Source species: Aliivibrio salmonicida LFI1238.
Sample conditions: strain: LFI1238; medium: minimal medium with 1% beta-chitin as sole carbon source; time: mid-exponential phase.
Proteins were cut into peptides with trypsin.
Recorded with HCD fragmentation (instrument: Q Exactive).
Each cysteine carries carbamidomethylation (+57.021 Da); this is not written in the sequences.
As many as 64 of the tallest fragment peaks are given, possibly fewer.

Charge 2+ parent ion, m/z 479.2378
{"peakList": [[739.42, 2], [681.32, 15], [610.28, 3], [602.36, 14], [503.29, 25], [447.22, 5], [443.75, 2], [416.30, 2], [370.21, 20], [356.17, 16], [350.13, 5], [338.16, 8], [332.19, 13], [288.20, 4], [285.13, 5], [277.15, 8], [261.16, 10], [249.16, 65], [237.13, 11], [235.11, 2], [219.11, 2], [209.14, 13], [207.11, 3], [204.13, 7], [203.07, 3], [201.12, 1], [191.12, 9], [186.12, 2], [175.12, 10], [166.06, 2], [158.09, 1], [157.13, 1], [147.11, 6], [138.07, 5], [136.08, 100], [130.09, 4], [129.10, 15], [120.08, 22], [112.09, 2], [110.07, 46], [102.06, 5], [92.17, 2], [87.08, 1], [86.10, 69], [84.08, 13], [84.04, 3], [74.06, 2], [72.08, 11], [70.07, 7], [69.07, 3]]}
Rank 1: YIAYDAGGK, probability 99%
Modified residues: none
Elemental formula: C44H64N10O14
Calculated mass: 956.4603 Da
Error: +0.7 ppm
Protein: Exported protein (VSAL_I2192, B6EIK7)
Species: Aliivibrio salmonicida
Observed mass: 956.461 Da
Stretches of unproven order: Y1-I2
Fragment annotation:
147.11	y1
204.13	y2
261.16	y3
332.19	y4
447.22	y5
610.28	y6
681.32	y7
277.15	b2
129.10	y1-H2O
130.09	y1-NH3
186.12	y2-H2O
249.16	a2
207.11	int. AY-CO
235.11	int. AY
350.13	int. AYD
84.08	imm(K-NH3)
86.10	imm(L/I)
136.08	imm(Y)
Probably co-isolated: AFHVGGTIR, 2+, precursor 479.27. Ions: y1 175.12, b2 219.11, y2 288.20, b3 356.17, y5 503.29, y6 602.36, y7 739.42